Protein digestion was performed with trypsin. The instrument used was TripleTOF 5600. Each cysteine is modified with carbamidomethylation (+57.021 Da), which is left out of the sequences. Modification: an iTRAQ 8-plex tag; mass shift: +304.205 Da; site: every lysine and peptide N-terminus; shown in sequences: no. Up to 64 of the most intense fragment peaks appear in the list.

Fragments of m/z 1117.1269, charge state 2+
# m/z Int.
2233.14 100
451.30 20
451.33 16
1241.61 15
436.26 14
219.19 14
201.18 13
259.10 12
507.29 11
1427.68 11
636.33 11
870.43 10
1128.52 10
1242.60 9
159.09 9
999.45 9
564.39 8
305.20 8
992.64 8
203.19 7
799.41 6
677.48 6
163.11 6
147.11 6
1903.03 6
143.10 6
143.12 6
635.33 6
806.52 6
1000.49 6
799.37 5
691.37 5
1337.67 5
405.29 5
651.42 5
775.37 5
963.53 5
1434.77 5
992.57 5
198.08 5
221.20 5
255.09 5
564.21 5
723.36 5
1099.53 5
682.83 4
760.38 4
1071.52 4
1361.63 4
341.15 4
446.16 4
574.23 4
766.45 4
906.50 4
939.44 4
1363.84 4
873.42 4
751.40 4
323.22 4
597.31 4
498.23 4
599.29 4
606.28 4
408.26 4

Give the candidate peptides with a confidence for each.
* MAEYAEELWELLK (99%)

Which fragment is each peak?
159.09 = W immonium | 408.26 = a1 | 436.26 = b1 | 451.33 = y1 | 507.29 = b2 | 564.39 = y2 | 636.33 = b3 | 677.48 = y3 | 799.41 = b4 | 806.52 = y4 | 870.43 = b5 | 1128.52 = b7 | 1241.61 = b8 | 1427.68 = b9

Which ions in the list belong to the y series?
y1, y2, y3 and y4.

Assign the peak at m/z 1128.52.
The peak at m/z 1128.52 comes from b7, that is, the first 7 residues (MAEYAEE), charge 1+.